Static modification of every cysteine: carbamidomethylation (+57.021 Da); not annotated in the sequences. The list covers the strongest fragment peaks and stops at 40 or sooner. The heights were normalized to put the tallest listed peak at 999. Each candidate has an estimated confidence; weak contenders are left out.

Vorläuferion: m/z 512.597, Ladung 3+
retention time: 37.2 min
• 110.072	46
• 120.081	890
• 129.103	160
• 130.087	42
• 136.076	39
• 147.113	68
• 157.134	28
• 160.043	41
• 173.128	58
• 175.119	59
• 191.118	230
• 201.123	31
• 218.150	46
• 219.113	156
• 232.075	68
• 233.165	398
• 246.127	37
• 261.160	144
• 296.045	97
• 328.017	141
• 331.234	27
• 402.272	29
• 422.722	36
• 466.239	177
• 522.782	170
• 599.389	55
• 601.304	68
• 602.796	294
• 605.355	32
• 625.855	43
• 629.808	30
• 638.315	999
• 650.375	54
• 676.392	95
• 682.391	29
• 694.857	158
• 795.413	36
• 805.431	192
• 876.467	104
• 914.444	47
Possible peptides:
- FLACISSRPGQSGR 0.99
Modifications: only the fixed ones
Formula: C64H106N22O20S
Protein's organism: Ectocarpus siliculosus
Precursor neutral mass: 1534.769 Da
Matched peaks: {"y(12)++": 638.315, "immonium F": 120.081, "a(2)": 233.165, "y(11)++": 602.796, "y(9)++": 466.239, "y(10)++": 522.782, "y(13)++": 694.857, "b(2)": 261.160, "internal AC": 232.075, "y(6)": 601.304, "y(1)": 175.119, "internal IS-CO": 173.128, "y(9)-NH3": 914.444, "y(8)++": 422.722, "internal IS": 201.123, "y(12)-NH3++": 629.808}

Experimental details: Species of origin: Ectocarpus siliculosus. Sample conditions: strain: Ec32; material: histones from isolated nuclei; extract: acid-extracted histones, SDS-PAGE gel band, protease digest. Digestion of the proteins employed trypsin. MS instrument: Q Exactive HF-X | fragmentation: HCD.